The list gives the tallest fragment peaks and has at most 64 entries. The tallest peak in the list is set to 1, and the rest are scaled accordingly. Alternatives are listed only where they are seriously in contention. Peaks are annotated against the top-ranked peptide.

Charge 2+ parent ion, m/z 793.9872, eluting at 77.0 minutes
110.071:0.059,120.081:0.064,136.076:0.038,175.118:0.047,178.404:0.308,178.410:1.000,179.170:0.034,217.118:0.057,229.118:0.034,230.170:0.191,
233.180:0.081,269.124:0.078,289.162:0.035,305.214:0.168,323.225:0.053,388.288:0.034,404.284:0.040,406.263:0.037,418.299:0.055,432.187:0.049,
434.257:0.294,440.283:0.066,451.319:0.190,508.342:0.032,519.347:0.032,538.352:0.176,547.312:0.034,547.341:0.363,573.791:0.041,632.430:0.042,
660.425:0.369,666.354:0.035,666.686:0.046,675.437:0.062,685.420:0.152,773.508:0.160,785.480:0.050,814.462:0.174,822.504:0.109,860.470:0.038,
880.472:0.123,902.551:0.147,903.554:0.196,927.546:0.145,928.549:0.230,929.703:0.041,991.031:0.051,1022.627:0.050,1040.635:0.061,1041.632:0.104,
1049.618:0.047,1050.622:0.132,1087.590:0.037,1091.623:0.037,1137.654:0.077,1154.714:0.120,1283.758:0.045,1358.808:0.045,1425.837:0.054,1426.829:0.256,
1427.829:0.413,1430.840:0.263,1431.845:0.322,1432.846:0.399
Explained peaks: imm. F 120.081, cleaved tag 305.214, a1 406.263, b1 434.257, y1 451.319, a2 519.347, y2 538.352, b2 547.341, a3 632.430, b3 660.425, y3 685.420, b4 773.508, y4 814.462, b5 902.551, y5 927.546, y6-H2O 1022.627, y6 1040.635, b6 1049.618
What it could be:
1) [+304.2071]-ELIIEFSK[+304.2071] (prob. 99%)
PTMs: a TMTpro tag on the N-terminus and a TMTpro tag on K8; Monoisotopic mass: 1585.9576 Da; Precursor error: +1.4 ppm; Share of listed intensity explained: 32%; Cleavages seen: 7 of 7; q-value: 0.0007; Source protein: Epidermal growth factor receptor (EGFR, P00533); Observed mass: 1585.960 Da; Order taken from the database: none

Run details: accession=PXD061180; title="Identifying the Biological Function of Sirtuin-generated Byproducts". Species of origin: Homo sapiens. Conditions of this sample: strain: HCT116; material: cell lysate; extract: soluble fraction after 48-58 °C heat gradient; multiplexed treatments: water control, O-acetyl-ADP-ribose, ADP-ribose, nicotinamide, NAD, AMP (1 mM each). Digestion of the proteins employed trypsin. Mass spectrometer: Orbitrap Fusion Lumos. Fragmentation method: HCD.